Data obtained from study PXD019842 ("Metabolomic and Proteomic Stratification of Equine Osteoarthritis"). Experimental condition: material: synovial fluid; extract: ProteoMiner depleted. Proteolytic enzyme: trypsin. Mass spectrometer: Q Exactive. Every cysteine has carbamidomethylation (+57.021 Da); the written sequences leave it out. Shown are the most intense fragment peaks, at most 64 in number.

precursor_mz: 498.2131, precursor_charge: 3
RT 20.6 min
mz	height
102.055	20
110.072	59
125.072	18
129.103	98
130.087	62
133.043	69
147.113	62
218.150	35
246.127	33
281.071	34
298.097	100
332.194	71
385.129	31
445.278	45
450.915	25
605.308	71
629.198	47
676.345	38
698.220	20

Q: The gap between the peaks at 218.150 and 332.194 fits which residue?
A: Difference 114.044, in line with asparagine (N) (residue mass 114.043).

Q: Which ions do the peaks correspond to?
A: y1 at 147.113 | y2 at 218.150 | y3 at 332.194 | y4 at 445.278 | y5 at 605.308 | y6 at 676.345 | b2 at 298.097 | b3 at 385.129 | b5 at 629.198 | y1-H2O at 129.103 | y1-NH3 at 130.087 | b6-H2O at 698.220 | a1 at 133.043 | imm(E) at 102.055 | imm(H) at 110.072

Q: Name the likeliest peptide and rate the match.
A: CHSEDSTACLNAK (0.99)

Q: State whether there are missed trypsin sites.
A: None present.

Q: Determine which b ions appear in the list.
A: b2, b3 and b5.